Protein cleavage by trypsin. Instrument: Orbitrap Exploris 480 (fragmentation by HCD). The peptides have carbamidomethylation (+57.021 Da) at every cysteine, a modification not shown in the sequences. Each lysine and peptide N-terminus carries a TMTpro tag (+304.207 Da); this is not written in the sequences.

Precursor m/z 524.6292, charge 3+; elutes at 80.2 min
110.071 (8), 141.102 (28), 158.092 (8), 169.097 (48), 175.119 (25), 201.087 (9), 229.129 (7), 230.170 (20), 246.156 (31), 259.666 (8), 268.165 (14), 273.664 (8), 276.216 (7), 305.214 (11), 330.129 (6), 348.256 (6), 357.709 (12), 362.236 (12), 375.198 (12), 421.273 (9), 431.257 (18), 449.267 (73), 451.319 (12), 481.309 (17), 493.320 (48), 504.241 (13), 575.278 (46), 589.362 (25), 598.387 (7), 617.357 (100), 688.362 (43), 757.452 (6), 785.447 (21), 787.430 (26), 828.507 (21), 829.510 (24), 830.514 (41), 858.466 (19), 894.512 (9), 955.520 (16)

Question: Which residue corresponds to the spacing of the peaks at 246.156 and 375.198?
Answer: The spacing of 129.042 matches glutamate (E), whose residue mass is 129.043.

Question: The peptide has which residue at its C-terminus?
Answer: It is arginine (R).

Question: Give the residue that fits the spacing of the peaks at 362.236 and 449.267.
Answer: The gap equals 87.031 and corresponds to serine (S), which has a residue mass of 87.032.

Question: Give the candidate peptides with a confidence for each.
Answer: GSPAPAVLAEEAR (firm, 99%)

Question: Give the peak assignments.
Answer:
m/z 141.102: PA-CO internal
m/z 158.092: y1-NH3
m/z 169.097: PA internal
m/z 175.119: y1
m/z 201.087: AE internal
m/z 229.129: y2-NH3
m/z 246.156: y2
m/z 268.165: PAV internal
m/z 305.214: intact tag
m/z 330.129: AEE internal
m/z 362.236: b1
m/z 375.198: y3
m/z 421.273: a2
m/z 431.257: b2-H2O
m/z 449.267: b2
m/z 504.241: y4
m/z 575.278: y5
m/z 589.362: a4
m/z 617.357: b4
m/z 688.362: y6
m/z 757.452: a6
m/z 785.447: b6
m/z 787.430: y7
m/z 858.466: y8
m/z 955.520: y9

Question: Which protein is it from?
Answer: Isoform 2 of NADH dehydrogenase [ubiquinone] flavoprotein 3, mitochondrial (NDUFV3, P56181-2), residues 305 to 317.